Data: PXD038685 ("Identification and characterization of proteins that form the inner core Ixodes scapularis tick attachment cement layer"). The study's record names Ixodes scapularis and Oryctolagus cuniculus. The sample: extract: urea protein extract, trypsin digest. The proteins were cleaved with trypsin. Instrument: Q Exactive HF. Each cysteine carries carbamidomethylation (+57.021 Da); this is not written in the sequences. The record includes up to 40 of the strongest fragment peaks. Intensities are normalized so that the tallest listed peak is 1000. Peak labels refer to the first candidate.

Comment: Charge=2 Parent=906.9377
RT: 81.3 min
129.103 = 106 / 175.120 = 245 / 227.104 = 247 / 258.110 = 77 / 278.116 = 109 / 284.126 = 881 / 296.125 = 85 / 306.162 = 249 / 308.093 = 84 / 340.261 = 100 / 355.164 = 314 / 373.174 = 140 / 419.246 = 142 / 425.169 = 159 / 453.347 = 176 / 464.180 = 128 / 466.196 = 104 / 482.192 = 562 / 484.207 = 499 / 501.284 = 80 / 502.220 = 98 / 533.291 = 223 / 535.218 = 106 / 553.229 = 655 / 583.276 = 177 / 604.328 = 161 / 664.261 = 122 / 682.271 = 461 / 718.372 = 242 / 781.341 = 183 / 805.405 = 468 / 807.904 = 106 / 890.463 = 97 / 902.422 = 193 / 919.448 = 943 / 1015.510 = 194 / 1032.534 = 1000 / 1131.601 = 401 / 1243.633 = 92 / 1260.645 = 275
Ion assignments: y1 175.120 | y2 306.162 | y3 419.246 | y4 533.291 | y5 604.328 | y6 718.372 | y7 805.405 | y8 919.448 | y9 1032.534 | y10 1131.601 | y11 1260.645 | y15++ 807.904 | b3 296.125 | b4 425.169 | b5 482.192 | b6 553.229 | b7 682.271 | b8 781.341 | y8-NH3 902.422 | y9-NH3 1015.510 | b3-H2O 278.116 | b5-H2O 464.180 | b6-H2O 535.218 | b7-H2O 664.261 | PE internal 227.104 | EGA internal 258.110 | PEG internal 284.126 | PEGA internal 355.164 | PEGAE internal 484.207 | PEGAEV internal 583.276
Best hit: [Gln->pyro-Glu]-QSPEGAEVLNSNANLMR (99%)
Molecular formula: C74H121N23O28S
Share of listed intensity explained: 90%
Bonds covered: 15 of 16
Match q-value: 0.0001
Measured neutral mass: 1811.861 Da